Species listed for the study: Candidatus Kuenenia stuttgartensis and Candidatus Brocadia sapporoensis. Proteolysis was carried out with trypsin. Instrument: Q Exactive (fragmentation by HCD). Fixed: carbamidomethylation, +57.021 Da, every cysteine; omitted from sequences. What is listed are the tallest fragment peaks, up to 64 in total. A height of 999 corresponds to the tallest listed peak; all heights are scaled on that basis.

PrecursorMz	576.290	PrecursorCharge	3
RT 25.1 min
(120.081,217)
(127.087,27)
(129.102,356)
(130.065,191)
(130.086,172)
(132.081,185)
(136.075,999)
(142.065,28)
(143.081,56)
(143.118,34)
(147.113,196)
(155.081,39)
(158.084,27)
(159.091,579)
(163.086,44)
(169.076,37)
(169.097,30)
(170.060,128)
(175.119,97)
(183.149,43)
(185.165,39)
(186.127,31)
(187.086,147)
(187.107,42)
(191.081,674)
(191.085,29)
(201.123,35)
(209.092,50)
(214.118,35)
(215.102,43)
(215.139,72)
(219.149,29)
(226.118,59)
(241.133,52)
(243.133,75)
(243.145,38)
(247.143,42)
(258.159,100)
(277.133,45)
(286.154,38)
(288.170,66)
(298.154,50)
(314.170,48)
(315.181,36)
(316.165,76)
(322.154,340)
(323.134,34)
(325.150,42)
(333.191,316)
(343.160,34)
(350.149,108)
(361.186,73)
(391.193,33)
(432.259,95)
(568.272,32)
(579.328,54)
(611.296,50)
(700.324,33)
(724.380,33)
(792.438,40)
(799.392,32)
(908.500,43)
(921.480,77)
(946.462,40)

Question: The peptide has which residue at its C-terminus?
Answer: Lysine (K)

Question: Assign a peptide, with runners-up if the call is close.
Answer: YWVDNKENVFVWK
How sure: 98%

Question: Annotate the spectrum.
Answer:
* 120.08 = imm. F
* 129.10 = y1-18
* 130.09 = y1-17
* 136.08 = imm. Y
* 147.11 = y1
* 159.09 = imm. W
* 187.11 = internal VD-28
* 214.12 = internal NV
* 215.10 = internal VD
* 219.15 = internal VF-28
* 243.15 = internal NK
* 247.14 = internal VF
* 258.16 = internal WV-28
* 286.15 = internal WV
* 315.18 = y2-18
* 316.17 = y2-17
* 322.15 = a2
* 325.15 = internal ENV-18
* 333.19 = y2
* 343.16 = internal ENV
* 350.15 = b2
* 361.19 = internal NVF
* 432.26 = y3
* 579.33 = y4
* 792.44 = y6
* 921.48 = y7
Probably co-isolated: LEALICYIR (2+), giving y1 175.12, b2 243.13, b3 314.17, y4 611.30, y5 724.38, y7 908.50